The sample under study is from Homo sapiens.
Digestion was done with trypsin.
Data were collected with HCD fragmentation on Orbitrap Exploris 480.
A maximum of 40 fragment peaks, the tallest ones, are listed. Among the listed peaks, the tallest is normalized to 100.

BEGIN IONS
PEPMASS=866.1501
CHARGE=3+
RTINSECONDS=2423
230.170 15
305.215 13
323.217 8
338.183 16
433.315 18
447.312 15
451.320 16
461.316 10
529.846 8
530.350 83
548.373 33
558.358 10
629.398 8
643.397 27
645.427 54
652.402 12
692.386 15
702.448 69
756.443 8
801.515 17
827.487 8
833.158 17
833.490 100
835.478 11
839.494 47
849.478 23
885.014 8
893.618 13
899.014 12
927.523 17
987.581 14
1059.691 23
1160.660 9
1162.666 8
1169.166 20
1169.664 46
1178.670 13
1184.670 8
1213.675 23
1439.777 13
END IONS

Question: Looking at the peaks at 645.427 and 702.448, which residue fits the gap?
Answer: Observed difference: 57.021. Matching residue: glycine (G). Residue mass: 57.021.

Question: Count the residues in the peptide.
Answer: 15 residues long.

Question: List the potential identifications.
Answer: [+304.2071]-RK[+304.2071]PS[+79.9663]PEPEGEVGPPK[+304.2071]
Assignment confidence: 0.99
Other candidates: n/a

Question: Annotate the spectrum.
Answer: [(305.215, "tag ion"), (323.217, "y3^2"), (447.312, "b2^2"), (451.320, "y1"), (461.316, "b1"), (530.350, "b4-H3PO4^2"), (548.373, "y2"), (643.397, "b6-H3PO4^2"), (645.427, "y3"), (692.386, "b6^2"), (702.448, "y4"), (756.443, "b8-H3PO4^2"), (801.515, "y5"), (833.490, "precursor-H3PO4^3"), (849.478, "b10-H3PO4^2"), (893.618, "b2"), (899.014, "b11-H3PO4^2"), (927.523, "b12-H3PO4^2"), (987.581, "y7"), (1059.691, "b4-H3PO4"), (1213.675, "y9"), (1439.777, "y11")]

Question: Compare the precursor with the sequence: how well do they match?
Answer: Calculated m/z: 866.1487; error: +1.6 ppm.

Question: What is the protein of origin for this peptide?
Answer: Interferon regulatory factor 2-binding protein 2 (IRF2BP2, Q7Z5L9), residues 357 to 371.

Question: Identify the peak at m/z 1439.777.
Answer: The ion observed at m/z 1439.777 is y11. It represents the last 11 residues (PEPEGEVGPPK), charge 1+.